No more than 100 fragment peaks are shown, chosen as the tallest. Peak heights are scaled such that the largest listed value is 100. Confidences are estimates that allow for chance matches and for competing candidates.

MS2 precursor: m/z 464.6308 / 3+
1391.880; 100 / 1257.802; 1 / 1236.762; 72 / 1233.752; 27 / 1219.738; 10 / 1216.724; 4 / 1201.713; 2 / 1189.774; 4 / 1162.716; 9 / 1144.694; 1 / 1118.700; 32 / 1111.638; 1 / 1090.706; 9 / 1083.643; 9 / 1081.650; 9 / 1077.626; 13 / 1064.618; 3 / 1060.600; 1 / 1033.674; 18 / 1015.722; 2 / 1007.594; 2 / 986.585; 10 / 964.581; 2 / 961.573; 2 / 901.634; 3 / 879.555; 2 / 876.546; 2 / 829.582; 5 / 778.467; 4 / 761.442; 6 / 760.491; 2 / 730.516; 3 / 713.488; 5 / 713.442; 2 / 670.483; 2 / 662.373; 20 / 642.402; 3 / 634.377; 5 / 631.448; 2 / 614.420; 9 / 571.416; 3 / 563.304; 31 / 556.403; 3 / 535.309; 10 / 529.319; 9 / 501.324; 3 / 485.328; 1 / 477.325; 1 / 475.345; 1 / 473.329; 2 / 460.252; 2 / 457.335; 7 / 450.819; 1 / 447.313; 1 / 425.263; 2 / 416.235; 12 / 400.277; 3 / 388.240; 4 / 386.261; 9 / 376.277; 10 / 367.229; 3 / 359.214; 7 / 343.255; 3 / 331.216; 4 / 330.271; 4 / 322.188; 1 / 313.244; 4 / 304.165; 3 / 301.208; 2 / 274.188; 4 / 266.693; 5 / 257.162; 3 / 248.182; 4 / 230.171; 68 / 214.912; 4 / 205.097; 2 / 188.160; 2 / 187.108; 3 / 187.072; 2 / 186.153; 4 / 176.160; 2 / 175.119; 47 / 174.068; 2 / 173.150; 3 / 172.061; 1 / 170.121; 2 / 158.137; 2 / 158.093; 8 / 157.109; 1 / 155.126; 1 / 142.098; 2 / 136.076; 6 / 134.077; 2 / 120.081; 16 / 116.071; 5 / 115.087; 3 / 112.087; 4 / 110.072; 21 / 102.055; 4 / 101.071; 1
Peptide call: [TMT6plex]-EGFVVK[TMT6plex]VR (0.99)
Modifications: a TMT 6/10/11-plex tag on the N-terminus and a TMT 6/10/11-plex tag on K6; Elemental formula: C59[13C]8H112N14[15N]2O15; Calculated monoisotopic mass: 1390.8702 Da; Share of listed intensity explained: 56%; Residues the ladder does not order: none
Labelled peaks: 1391.880 parent, 230.171 whole tag, 175.119 y1, 1118.700 b6, 563.304 b3, 662.373 b4, 1033.674 y7, 120.081 immonium F, 416.235 b2, 535.309 a3, 1090.706 a6, 614.420 y3-NH3, 158.093 y1-NH3, 359.214 b1, 761.442 b5, 713.488 y4-NH3, 829.582 y5, 634.377 a4, 102.055 immonium E, 388.240 a2, 112.087 immonium R-NH3, 274.188 y2, 331.216 a1, 257.162 y2-NH3, 730.516 y4, 556.403 int. VVK[TMT6plex], 304.165 int. GFV, 631.448 y3, 157.109 y1-H2O

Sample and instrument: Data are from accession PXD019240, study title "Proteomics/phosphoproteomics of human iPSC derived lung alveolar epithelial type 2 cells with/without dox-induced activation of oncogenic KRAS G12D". Sampled organism(s): Homo sapiens. Sample details: strain: iPSC line with NKX2-1 GFP and SFTPC tdTomato reporters; material: iPSC-derived alveolar epithelial type 2 cells; genotype: doxycycline-inducible KRAS G12D in AAVS1; extract: whole proteome; tmt mix: doxycycline vs vehicle. The digestion used trypsin. Acquisition was done on Q Exactive HF-X. Fragment m/z values are singly charged equivalents where a charge could be assigned, and as recorded otherwise.